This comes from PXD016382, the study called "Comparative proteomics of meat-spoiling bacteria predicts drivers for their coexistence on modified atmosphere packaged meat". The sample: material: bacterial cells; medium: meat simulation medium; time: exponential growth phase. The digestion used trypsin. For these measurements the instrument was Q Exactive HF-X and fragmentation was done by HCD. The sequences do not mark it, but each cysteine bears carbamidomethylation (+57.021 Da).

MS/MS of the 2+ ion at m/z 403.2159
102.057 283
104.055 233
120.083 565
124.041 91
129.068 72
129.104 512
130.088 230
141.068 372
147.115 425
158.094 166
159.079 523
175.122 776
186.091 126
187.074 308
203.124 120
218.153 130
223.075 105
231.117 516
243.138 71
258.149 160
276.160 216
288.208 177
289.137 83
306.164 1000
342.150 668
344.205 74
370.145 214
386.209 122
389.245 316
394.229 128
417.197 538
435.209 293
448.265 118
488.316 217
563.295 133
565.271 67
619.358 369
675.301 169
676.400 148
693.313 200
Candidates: {"GEMVLEK": "high, 99%"}
Formula: C34H60N8O12S
Explained intensity: 35%
Backbone bonds with an ion: 5 of 6
From protein: RNA helicase (deaD, A0A1D2KMV1)
Protein positions: 457-463
Organism: Brochothrix thermosphacta
Order not fixed by the main ion series: G1-E2
Annotated peaks:
102.057 283 <Imm-E>
104.055 233 <Imm-M>
120.083 565 <?>
124.041 91 <?>
129.068 72 <?>
129.104 512 <y1-H2O>
130.088 230 <y1-NH3>
141.068 372 <?>
147.115 425 <y1>
158.094 166 <?>
159.079 523 <a2>
175.122 776 <?>
186.091 126 <?>
187.074 308 <b2>
203.124 120 <?>
218.153 130 <?>
223.075 105 <?>
231.117 516 <?>
243.138 71 <?>
258.149 160 <y2-H2O>
276.160 216 <y2>
288.208 177 <?>
289.137 83 <?>
306.164 1000 <?>
342.150 668 <?>
344.205 74 <internal MVL>
370.145 214 <?>
386.209 122 <?>
389.245 316 <y3>
394.229 128 <?>
417.197 538 <?>
435.209 293 <?>
448.265 118 <?>
488.316 217 <y4>
563.295 133 <?>
565.271 67 <?>
619.358 369 <y5>
675.301 169 <?>
676.400 148 <?>
693.313 200 <?>